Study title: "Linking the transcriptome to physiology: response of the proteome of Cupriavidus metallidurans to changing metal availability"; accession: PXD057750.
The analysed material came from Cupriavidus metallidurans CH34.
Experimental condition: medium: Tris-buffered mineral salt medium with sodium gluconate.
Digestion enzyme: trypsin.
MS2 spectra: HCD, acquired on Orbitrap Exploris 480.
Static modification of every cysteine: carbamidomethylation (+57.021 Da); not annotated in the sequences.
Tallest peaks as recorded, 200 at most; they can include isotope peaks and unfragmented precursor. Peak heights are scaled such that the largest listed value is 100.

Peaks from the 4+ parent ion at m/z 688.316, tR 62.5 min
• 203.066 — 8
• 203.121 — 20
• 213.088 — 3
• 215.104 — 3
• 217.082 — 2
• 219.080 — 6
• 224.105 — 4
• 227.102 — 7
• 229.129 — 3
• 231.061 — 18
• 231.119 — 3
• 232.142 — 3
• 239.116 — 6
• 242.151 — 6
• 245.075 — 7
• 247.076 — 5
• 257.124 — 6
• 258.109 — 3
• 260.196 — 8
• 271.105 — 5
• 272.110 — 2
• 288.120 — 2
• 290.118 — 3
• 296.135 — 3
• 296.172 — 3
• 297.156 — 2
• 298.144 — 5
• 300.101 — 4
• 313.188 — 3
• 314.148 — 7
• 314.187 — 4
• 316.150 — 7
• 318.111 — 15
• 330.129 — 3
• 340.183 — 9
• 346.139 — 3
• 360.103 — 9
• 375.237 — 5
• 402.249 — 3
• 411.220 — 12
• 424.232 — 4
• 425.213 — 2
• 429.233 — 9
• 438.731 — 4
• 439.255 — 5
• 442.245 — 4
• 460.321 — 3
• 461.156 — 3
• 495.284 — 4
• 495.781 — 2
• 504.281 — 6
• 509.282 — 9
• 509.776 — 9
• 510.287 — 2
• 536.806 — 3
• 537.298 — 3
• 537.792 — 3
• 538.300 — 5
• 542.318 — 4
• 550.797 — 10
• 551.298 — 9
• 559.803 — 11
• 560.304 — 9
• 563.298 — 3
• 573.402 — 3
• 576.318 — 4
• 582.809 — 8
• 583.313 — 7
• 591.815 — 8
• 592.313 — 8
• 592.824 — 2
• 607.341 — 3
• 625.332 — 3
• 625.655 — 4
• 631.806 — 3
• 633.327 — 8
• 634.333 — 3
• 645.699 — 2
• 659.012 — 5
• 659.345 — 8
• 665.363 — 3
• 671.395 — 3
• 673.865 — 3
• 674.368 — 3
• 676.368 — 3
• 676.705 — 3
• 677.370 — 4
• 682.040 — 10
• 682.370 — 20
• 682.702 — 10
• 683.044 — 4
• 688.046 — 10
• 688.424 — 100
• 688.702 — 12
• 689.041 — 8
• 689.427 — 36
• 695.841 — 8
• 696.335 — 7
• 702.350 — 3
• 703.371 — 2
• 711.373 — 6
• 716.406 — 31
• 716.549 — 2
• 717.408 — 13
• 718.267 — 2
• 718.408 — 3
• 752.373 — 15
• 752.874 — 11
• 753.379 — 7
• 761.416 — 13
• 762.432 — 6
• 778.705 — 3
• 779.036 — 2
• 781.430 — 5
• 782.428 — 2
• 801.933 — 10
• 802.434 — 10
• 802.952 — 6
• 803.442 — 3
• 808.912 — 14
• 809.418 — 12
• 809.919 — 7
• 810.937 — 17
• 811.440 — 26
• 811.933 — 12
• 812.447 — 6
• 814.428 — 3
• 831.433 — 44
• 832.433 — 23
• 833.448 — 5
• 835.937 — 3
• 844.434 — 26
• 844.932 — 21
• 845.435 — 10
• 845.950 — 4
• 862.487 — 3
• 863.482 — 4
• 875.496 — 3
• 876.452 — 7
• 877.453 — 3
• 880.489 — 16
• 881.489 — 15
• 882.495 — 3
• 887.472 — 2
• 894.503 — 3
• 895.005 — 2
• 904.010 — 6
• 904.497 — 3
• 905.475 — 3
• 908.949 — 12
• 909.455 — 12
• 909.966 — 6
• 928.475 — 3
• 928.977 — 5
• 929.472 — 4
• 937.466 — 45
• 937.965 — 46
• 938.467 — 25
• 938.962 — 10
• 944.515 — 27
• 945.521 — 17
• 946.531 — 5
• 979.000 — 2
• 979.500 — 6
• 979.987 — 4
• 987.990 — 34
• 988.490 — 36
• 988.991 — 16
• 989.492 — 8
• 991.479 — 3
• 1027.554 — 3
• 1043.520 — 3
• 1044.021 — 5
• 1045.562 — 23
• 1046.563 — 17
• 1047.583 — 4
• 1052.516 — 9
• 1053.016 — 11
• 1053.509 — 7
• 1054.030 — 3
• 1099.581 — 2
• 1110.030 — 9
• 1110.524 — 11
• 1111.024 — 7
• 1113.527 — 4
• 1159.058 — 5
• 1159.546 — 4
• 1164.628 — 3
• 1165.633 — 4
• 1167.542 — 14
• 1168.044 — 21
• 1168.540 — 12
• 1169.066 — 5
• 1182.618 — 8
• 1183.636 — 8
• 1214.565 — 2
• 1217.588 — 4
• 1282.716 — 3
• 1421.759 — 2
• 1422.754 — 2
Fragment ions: y3 +TVR = 375.237; y4 +E = 504.281; y5 +E = 633.327; y6 +K = 761.416; y7 +D = 876.452; y7^2 = 438.731; y8 +D = 991.479; y10^2 +RD = 631.806; y11^2 +Q = 695.841; y12^2 +I = 752.373; y13^2 +L = 808.912; y14^2 +A = 844.434; y14^3 = 563.298; y15^2 +E = 908.949; y16^2 +G = 937.466; y17^2 +T = 987.990; y18^2 +E = 1052.516; y19^2 +D = 1110.030; y20^2 +D = 1167.542; y20^3 = 778.705; b3 +ADM = 318.111; y14-NH3^2 = 835.937; y16-H2O^2 = 928.475; y17-H2O^2 = 979.000; y17-NH3^2 = 979.500; y18-H2O^2 = 1043.520; b3-H2O = 300.101; a3 = 290.118; int. GEA = 258.109; int. ETG = 288.120; int. VDD = 330.129; int. DDE = 360.103; int. DDET = 461.156; y5 iso1 = 634.333; y12^2 iso1 = 752.874; y12^2 iso2 = 753.379; y20^3 iso1 = 779.036; y13^2 iso1 = 809.418; y13^2 iso2 = 809.919; y14^2 iso1 = 844.932; y14^2 iso2 = 845.435; y7 iso1 = 877.453; y15^2 iso1 = 909.455; y16-H2O^2 iso1 = 928.977; y16-H2O^2 iso2 = 929.472; y16^2 iso1 = 937.965; y16^2 iso2 = 938.467; y16^2 iso3 = 938.962; y17^2 iso1 = 988.490; y17^2 iso2 = 988.991; y17^2 iso3 = 989.492; y18-H2O^2 iso1 = 1044.021; y18^2 iso1 = 1053.016; y18^2 iso2 = 1053.509; y19^2 iso1 = 1110.524; y19^2 iso2 = 1111.024; y20^2 iso1 = 1168.044; y20^2 iso2 = 1168.540
Best hit: ADMVDDETGEALIQRDDDKEETVR
Certainty: secure, 99%
Modifications: none | Share of listed intensity explained: 36% | Cleavages seen: 18 of 23 | Species: Cupriavidus metallidurans | Stretches of unproven order: A1-M3, R15-D16, T22-R24